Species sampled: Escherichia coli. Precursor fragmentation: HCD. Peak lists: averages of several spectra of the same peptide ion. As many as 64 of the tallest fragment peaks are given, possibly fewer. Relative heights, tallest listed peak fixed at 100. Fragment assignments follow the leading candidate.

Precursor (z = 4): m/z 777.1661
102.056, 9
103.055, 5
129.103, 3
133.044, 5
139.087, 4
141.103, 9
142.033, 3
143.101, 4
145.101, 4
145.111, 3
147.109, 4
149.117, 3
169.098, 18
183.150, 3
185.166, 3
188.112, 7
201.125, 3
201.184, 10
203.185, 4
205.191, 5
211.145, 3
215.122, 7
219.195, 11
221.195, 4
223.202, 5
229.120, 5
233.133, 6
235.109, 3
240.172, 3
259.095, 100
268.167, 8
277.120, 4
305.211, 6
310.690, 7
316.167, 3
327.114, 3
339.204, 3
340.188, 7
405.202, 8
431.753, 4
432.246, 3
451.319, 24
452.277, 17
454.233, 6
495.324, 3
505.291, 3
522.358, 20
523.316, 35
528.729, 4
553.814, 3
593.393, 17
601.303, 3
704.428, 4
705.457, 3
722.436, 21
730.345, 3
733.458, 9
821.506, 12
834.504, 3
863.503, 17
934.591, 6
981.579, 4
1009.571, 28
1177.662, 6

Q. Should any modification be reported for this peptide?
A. Yes, record an iTRAQ 8-plex tag on the N-terminus, carbamidomethylation on C14 and an iTRAQ 8-plex tag on K23.

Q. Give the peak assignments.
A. imm(E) 102.056 | imm(C(cam)) 133.044 | int(PAV) 268.167 | intact tag 305.211 | int(FPA) 316.167 | int(PAVA) 339.204 | int(PLE) 340.188 | y1 451.319 | b1 452.277 | int(PAVAD) 454.233 | a2 495.324 | y2 522.358 | b2 523.316 | y3 593.393 | int(PAVADF) 601.303 | y4-18 704.428 | a4 705.457 | y4 722.436 | b4 733.458 | y5 821.506 | y6 934.591 | a6 981.579 | b6 1009.571 | b8 1177.662

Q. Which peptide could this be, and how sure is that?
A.
1. [iTRAQ8plex]-FAPLEFPAVADFEC[Carbamidomethyl]TTALVEAAK[iTRAQ8plex], 99%

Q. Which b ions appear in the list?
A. b1, b2, b4, b6 and b8.

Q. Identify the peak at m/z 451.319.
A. The peak at m/z 451.319 is assigned to y1, which represents the last residue (K), charge 1+.

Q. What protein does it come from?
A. Uridine phosphorylase (udp, P12758), residues 123 to 145.